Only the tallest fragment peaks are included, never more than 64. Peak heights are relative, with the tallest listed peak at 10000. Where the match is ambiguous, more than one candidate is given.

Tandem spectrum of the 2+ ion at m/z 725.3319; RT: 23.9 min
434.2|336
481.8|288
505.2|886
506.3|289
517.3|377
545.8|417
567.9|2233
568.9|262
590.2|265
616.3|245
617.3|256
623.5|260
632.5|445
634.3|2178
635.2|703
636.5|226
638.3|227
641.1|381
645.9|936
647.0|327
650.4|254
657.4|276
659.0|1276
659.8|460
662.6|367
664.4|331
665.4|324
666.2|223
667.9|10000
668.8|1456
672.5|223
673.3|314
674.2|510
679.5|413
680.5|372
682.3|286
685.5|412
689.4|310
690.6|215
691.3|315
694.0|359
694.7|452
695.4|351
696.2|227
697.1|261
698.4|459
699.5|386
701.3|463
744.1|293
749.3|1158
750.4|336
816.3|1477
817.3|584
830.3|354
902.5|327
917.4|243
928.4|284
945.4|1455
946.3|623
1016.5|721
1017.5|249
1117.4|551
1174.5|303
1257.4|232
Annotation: {"y4+": 434.2, "y5+ +A": 505.2, "y6+ +E": 634.3, "y7+ +D": 749.3, "y11++": 567.9, "y13++ +AE": 667.9, "b7+": 701.3, "b8+ +D": 816.3, "b9+ +E": 945.4, "b12+ +ASA": 1174.5, "y6-H2O+": 616.3, "y6-NH3+": 617.3, "y13-H2O++": 659.0, "b9-NH3+": 928.4, "a7+": 673.3, "y5+ iso1": 506.3, "y6+ iso1": 635.2, "y7+ iso1": 750.4, "b8+ iso1": 817.3, "b9+ iso1": 946.3}
Suggested sequence: DAETAGRDEASATR
Estimated probability: 99%
Elemental formula: C55H92N20O26
Monoisotopic mass: 1448.6492 Da
Precursor error: +0.1 ppm
Measured neutral mass: 1448.649 Da
Order taken from the database: A2-E3, T4-R7, S11-A12, T13-R14

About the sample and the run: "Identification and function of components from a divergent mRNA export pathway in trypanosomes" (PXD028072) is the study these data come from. Material from Trypanosoma cruzi Dm28c was analysed. Recorded for this sample: strain: Dm28c; genotype: wild type. The proteins had been digested by trypsin. The spectra were recorded on LTQ Orbitrap XL ETD. Fragment m/z values are accurate only to about 0.5.